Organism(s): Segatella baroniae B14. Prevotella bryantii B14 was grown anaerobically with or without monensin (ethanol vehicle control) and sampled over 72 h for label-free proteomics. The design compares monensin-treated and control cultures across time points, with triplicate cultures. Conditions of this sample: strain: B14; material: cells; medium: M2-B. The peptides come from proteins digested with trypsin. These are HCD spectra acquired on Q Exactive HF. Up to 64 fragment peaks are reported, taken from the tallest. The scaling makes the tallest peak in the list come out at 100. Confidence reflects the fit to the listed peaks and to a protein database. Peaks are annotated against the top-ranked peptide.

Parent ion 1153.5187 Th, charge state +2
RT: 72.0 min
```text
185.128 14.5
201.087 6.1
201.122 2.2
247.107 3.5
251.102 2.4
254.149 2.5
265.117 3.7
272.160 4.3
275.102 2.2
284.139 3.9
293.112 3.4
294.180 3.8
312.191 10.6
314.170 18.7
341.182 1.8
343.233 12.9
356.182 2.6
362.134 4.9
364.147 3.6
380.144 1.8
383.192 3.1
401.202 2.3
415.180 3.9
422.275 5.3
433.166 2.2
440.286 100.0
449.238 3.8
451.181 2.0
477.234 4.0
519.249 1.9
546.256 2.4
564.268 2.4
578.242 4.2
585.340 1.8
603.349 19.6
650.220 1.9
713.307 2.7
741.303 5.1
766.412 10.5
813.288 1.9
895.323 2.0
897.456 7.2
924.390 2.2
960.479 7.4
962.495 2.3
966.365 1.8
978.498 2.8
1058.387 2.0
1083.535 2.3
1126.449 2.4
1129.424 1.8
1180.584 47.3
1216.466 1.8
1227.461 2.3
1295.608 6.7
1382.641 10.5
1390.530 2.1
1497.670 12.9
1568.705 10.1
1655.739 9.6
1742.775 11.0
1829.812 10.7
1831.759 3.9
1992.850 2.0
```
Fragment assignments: {"343.233": "y3 +PVK", "440.286": "y4 +P", "603.349": "y5 +Y", "766.412": "y6 +Y", "897.456": "y7 +M", "1083.535": "y8 +W", "1180.584": "y9 +P", "1295.608": "y10 +D", "1382.641": "y11 +S", "1497.670": "y12 +D", "1568.705": "y13 +A", "1655.739": "y14 +S", "1742.775": "y15 +S", "1829.812": "y16 +S", "1992.850": "y17 +Y", "185.128": "b2 +LA", "314.170": "b3 +E", "477.234": "b4 +Y", "564.268": "b5 +S", "924.390": "b9", "1126.449": "b11 +SD", "422.275": "y4-18", "546.256": "b5-18", "449.238": "a4", "201.087": "AE internal", "251.102": "YS internal", "265.117": "EY-28 internal", "275.102": "EY-18 internal", "284.139": "PW internal", "293.112": "EY internal", "294.180": "PPV internal", "362.134": "EYS-18 internal", "364.147": "AEY internal", "380.144": "EYS internal", "415.180": "PWM internal", "451.181": "AEYS internal", "578.242": "PWMY internal", "741.303": "PWMYY internal"}
Proposed peptide: LAEYSSSADSDPWMYYPPVK (0.99)
Calculated mass: 2305.0249 Da
Matched intensity: 83%
Backbone bonds with an ion: 16 of 19
Taxon: Segatella baroniae
Precursor neutral mass: 2305.023 Da
Stretches of unproven order: L1-A2, P18-K20